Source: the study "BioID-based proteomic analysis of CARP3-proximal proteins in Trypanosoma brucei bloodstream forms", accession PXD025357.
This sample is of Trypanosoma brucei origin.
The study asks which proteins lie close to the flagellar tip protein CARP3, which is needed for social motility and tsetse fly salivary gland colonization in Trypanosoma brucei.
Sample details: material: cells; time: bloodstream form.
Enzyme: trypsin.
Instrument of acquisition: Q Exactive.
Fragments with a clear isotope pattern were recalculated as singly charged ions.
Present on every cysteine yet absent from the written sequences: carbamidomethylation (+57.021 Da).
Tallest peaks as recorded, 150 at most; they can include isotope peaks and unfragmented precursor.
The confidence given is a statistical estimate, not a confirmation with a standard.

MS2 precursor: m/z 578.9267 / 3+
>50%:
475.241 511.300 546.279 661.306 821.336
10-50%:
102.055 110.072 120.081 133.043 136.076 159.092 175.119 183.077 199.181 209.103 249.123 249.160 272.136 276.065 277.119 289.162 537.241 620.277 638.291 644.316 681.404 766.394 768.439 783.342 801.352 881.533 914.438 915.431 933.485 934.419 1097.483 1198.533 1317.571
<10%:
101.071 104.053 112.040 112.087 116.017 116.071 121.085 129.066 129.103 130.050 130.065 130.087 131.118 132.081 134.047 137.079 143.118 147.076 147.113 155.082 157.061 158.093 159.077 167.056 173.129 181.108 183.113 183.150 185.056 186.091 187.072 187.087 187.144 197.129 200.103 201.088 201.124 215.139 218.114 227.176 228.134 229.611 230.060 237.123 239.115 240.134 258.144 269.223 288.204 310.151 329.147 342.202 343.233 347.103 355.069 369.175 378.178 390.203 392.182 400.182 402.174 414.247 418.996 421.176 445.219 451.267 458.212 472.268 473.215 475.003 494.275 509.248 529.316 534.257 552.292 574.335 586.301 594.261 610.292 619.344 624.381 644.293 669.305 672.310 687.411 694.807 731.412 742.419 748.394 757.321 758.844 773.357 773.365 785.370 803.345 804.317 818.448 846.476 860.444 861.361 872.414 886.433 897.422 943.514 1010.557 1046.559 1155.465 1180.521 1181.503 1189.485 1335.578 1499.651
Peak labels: 175.119 [y1 +R] | 289.162 [y2 +N] | 475.241 [y3 +W] | 546.279 [y4 +A] | 661.306 [y5 +D] | 821.336 [y6 +C] | 934.419 [y7 +L] | 1097.483 [y8 +Y] | 1198.533 [y9 +T] | 130.050 [b1 +[Acetyl]-S] | 201.088 [b2 +A] | 329.147 [b3 +Q] | 400.182 [b4 +A] | 537.241 [b5 +H] | 638.291 [b6 +T] | 801.352 [b7 +Y] | 914.438 [b8 +L] | 1189.485 [b10 +CD] | 158.093 [y1-NH3] | 272.136 [y2-NH3] | 458.212 [y3-NH3] | 229.611 [y3-NH3^2] | 804.317 [y6-NH3] | 1180.521 [y9-H2O] | 1181.503 [y9-NH3] | 1317.571 [y10-H2O] | 694.807 [y11-H2O^2] | 758.844 [y12-H2O^2] | 183.077 [b2-H2O] | 620.277 [b6-H2O] | 783.342 [b7-H2O] | 102.055 [a1] | 509.248 [a5] | 610.292 [a6] | 773.357 [a7] | 159.077 [DA-CO internal] | 181.108 [AH-CO internal] | 187.072 [DA internal] | 200.103 [AQ internal] | 209.103 [AH internal] | 239.115 [HT internal] | 276.065 [CD internal] | 310.151 [AHT internal] | 347.103 [CDA internal] | 473.215 [AHTY internal] | 101.071 [imm(Q)] | 110.072 [imm(H)] | 112.087 [imm(R-NH3)] | 133.043 [imm(C(cam))] | 136.076 [imm(Y)] | 159.092 [imm(W)] | 134.047 [imm(C(cam)) iso1] | 137.079 [imm(Y) iso1]
Shortlist:
1. [Acetyl]-SAQAHTYLCDAWNR - 0.99
Modified residues: acetylation on the N-terminus
Mass error: +0.2 ppm
Bonds covered: 13 of 13
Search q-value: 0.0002
Precursor neutral mass: 1733.758 Da
Stretches of unproven order: none